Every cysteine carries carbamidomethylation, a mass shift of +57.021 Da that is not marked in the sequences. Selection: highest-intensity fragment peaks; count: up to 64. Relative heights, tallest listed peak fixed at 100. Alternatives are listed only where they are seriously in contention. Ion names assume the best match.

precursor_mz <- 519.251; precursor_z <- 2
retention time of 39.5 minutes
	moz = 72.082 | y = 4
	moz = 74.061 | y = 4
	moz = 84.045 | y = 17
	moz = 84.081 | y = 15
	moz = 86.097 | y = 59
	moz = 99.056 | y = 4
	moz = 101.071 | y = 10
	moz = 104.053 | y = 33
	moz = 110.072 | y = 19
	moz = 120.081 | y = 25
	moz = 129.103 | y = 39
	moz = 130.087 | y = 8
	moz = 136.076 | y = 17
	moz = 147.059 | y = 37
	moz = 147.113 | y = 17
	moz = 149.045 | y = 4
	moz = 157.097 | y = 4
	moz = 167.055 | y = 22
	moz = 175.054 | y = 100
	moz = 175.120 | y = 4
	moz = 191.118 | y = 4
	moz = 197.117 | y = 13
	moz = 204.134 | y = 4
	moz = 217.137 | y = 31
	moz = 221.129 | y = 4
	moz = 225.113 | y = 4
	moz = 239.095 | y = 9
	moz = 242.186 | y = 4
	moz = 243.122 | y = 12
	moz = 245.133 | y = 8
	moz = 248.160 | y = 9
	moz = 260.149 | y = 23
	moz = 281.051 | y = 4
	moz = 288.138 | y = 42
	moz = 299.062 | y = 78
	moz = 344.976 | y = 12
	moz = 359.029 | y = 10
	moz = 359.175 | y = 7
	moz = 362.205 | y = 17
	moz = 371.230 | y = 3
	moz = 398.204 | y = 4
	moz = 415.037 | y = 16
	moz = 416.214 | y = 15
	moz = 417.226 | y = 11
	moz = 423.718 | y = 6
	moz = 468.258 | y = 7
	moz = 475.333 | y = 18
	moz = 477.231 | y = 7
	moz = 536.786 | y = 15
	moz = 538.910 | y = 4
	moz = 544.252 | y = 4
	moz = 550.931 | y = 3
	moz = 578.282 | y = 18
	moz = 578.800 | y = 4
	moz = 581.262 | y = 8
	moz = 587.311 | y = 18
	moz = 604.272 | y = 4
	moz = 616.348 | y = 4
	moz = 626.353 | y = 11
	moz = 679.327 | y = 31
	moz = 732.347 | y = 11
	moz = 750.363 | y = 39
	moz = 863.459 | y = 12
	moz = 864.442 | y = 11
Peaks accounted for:
  147.11 y1
  362.21 y3
  477.23 y4
  578.28 y5
  679.33 y6
  750.36 y7
  175.05 b1
  288.14 b2
  359.18 b3
  129.10 y1-H2O
  130.09 y1-NH3
  732.35 y7-H2O
  423.72 y8-NH3 2+
  147.06 a1
  74.06 imm(T)
  84.08 imm(K-NH3)
  86.10 imm(L/I)
  104.05 imm(M)
Best match: [Carbamyl]-MLATTDTNK [firm]
PTMs: carbamylation on the N-terminus
Molecular formula: C41H72N12O17S
Calculated mass: 1036.4859 Da
Share of listed intensity explained: 48%
Bond coverage: 7 of 8
Protein match: Ras-responsive element-binding protein 1 (RREB1, Q92766)
Precursor neutral mass: 1036.487 Da
Stretches of unproven order: T7-N8

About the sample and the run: Species sampled: Homo sapiens. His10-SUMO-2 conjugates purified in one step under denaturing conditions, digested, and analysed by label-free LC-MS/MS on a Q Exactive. The sample: strain: U2OS; treatment: hydroxyurea; time: 24 h; extract: His10-SUMO-2 conjugate purification (denaturing). Digestion enzyme: trypsin. MS2 fragmentation method: HCD.